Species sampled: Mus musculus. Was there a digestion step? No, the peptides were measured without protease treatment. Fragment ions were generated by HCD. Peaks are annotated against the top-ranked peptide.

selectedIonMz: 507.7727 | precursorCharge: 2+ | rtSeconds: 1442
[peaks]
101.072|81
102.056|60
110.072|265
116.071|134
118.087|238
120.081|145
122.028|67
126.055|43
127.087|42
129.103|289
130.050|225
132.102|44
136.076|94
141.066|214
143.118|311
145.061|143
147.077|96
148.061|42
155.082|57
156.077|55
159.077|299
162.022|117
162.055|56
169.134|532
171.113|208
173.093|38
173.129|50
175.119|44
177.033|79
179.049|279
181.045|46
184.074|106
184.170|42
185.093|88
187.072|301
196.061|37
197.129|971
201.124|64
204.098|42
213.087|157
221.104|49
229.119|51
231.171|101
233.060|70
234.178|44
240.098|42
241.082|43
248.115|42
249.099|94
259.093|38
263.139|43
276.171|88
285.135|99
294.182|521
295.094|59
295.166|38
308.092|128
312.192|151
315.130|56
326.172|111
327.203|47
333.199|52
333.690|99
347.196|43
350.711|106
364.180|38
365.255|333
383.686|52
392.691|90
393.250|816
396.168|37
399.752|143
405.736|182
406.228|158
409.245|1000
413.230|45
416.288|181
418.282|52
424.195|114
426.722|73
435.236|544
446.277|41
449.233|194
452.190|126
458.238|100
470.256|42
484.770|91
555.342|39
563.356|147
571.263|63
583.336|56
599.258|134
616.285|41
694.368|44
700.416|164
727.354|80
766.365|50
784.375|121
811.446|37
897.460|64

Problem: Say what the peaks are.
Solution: y1 +V = 118.087; y2 +L = 231.171; y4 +KG = 416.288; y5 +F = 563.356; y6 +H = 700.416; y6++ = 350.711; b2 +GE = 187.072; b3 +Q = 315.130; b4 +H = 452.190; b5 +F = 599.258; b6 +K = 727.354; b6++ = 364.180; b7 +G = 784.375; b7++ = 392.691; b8 +L = 897.460; b8++ = 449.233; y7-NH3 = 811.446; y7-NH3++ = 406.228; y8-H2O++ = 470.256; b7-H2O = 766.365; b7-H2O++ = 383.686; a2 = 159.077; a4 = 424.195; a5 = 571.263; int. HFK = 413.230; int. FKGL = 446.277; immonium Q = 101.072; immonium E = 102.056; immonium H = 110.072; immonium F = 120.081

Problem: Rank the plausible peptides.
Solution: GEQHFKGLV
Confidence: 99%

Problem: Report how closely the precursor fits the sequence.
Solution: Against the calculated m/z of 507.7720, the error is +1.4 ppm.